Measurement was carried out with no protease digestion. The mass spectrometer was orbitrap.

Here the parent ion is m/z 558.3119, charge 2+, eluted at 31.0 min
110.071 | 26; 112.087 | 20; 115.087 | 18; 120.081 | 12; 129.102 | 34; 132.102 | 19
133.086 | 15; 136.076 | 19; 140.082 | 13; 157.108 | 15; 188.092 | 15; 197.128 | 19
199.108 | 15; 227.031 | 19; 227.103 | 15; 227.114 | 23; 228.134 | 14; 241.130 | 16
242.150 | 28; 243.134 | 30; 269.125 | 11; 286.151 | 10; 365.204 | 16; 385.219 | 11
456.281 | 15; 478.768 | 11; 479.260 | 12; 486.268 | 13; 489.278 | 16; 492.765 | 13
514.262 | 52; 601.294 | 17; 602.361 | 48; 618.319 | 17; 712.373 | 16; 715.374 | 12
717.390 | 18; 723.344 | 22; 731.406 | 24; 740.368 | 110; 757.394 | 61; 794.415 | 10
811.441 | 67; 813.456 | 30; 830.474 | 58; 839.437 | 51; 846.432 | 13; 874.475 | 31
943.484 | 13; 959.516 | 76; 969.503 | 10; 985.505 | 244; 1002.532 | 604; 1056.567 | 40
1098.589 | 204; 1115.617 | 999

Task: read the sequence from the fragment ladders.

Neutral mass 1114.609 Da (precursor m/z 558.3119, 2+).

In the y series, reading runs from the C-terminus and begins at water plus a proton (19.018):
y1 132.102: +113.084 = L/I
y ion 602.361: +470.259 = an unassigned stretch
y ion 731.406: +129.045 = E
y ion 830.474: +99.068 = V
y ion 959.516: +129.042 = E
Final y -> MH+: 156.10 = R

b ions in order from the N-terminus, measured from a proton (1.007):
b2 286.151: +285.144 = possibly E + R, or V + W
b3 385.219: +99.068 = V
b4 514.262: +129.043 = E
b5 601.294: +87.032 = S
b6 757.394: +156.100 = R
Difference between MH+ less water and the last b ion: 340.21 = an unassigned stretch

Across the two ladders, b 757.394 to the complement of y 132.102: 227.13 = possibly A + R, or L/I + N, or Q + V

So far the sequence reads REVESR[gap 227.13]L, with masses in place of the unread parts. Leu and Ile weigh the same, so both are written L.

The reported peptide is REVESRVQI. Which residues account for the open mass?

The gap of 227.13 is VQ, calculated 227.127.
Its calculated mass is 1114.609 Da, and the precursor gives 1114.609.

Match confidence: 99%
Explained peaks: 112.087 (imm(R-NH3)); 132.102 (y1); 242.150 (y2-H2O); 243.134 (y2-NH3); 269.125 (b2-NH3); 286.151 (b2); 385.219 (b3); 486.268 (a4); 492.765 (b8++); 514.262 (b4); 601.294 (b5); 602.361 (y5); 731.406 (y6); 740.368 (b6-NH3); 757.394 (b6); 830.474 (y7); 839.437 (b7-NH3); 959.516 (y8); 1115.617 (prec)